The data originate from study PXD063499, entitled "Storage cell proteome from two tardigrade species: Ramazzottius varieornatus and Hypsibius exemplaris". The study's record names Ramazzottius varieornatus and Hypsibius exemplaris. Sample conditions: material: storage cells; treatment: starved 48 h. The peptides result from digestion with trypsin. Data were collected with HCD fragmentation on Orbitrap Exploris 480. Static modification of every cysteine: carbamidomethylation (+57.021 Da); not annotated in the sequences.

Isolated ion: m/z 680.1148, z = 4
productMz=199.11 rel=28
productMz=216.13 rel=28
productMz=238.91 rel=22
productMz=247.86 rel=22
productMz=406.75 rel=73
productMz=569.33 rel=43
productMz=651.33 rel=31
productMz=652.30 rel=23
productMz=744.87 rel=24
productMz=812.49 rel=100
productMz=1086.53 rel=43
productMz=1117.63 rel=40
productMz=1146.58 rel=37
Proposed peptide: SKPLPSPHAEQEWISAFPEITKPK
Estimated confidence: 0.60
Annotation:
productMz=199.11 rel=28 id=b2-17
productMz=216.13 rel=28 id=b2
productMz=238.91 rel=22 id=?
productMz=247.86 rel=22 id=?
productMz=406.75 rel=73 id=y7(2+)
productMz=569.33 rel=43 id=int PEITK
productMz=651.33 rel=31 id=b12(2+)
productMz=652.30 rel=23 id=?
productMz=744.87 rel=24 id=?
productMz=812.49 rel=100 id=y7
productMz=1086.53 rel=43 id=?
productMz=1117.63 rel=40 id=y10
productMz=1146.58 rel=37 id=y20(2+)